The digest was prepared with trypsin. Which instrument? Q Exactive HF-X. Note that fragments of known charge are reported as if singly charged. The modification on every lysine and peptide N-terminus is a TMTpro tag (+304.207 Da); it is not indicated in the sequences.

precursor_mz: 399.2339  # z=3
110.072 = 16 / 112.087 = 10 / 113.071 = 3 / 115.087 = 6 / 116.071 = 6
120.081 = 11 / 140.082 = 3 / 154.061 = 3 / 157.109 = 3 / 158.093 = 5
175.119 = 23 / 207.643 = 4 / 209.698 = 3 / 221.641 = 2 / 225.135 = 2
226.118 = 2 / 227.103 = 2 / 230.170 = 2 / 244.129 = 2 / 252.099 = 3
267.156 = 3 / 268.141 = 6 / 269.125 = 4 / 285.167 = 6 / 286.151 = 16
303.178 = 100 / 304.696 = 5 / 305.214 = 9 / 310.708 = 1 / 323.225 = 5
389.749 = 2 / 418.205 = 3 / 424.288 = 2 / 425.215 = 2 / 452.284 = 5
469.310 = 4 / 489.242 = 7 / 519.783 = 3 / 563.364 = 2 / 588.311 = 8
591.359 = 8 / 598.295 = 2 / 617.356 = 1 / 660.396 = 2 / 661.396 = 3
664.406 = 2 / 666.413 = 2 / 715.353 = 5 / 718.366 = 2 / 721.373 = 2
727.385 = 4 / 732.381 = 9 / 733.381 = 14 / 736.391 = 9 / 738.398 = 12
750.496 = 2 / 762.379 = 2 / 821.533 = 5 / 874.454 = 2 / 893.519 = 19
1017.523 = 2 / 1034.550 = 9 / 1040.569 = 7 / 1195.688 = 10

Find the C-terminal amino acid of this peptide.
Residue: arginine (R).

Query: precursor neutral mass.
(m/z − 1.00728) × 3 = 1194.680 Da.

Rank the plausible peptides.
FRVADQR
P(correct): 99%

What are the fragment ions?
112.087 imm. R-NH3, 120.081 imm. F, 157.109 y1-H2O, 158.093 y1-NH3, 175.119 y1, 285.167 y2-H2O, 286.151 y2-NH3, 303.178 y2, 304.696 b2 2+, 305.214 tag ion, 389.749 b4 2+, 418.205 y3, 424.288 a1, 452.284 b1, 489.242 y4, 588.311 y5, 591.359 b2-NH3, 727.385 y6-NH3, 893.519 b5, 1195.688 p

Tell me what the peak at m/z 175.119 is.
Ion: y1. m/z: 175.119. Corresponds to the last residue (R), charge 1+.

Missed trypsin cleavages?
Missed after R2; count 1.

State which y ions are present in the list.
y1, y2, y3, y4 and y5.